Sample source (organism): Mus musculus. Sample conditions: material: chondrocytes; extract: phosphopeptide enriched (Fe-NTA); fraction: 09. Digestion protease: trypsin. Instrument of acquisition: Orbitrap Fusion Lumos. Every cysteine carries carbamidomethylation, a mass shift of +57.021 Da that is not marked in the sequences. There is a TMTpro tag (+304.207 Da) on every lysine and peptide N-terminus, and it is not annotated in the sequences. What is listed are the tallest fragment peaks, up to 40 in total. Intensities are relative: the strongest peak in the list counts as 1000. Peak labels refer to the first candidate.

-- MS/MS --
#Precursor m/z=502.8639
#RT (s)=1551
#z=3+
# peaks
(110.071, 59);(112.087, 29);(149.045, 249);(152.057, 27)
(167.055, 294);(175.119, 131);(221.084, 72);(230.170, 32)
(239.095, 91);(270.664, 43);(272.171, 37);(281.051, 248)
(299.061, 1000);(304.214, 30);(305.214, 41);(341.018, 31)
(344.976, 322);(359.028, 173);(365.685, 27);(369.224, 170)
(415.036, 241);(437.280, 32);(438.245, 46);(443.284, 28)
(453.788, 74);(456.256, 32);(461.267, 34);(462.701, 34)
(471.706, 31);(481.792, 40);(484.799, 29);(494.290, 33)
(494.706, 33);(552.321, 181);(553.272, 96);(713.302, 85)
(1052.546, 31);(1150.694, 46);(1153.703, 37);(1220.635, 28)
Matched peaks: 110.071 (Imm-H), 112.087 (Imm-R-NH3), 175.119 (y1), 272.171 (y2), 305.214 (cleaved tag), 369.224 (y3), 438.245 (y4-H3PO4), 461.267 (b2-H3PO4), 553.272 (y5-H3PO4), 713.302 (y6-H3PO4)
Best match: S[+79.9663]SHCDS[+79.9663]PPR (toss-up); or SS[+79.9663]HCDS[+79.9663]PPR (toss-up)
Protein's organism: Mus musculus
Observed mass: 1505.570 Da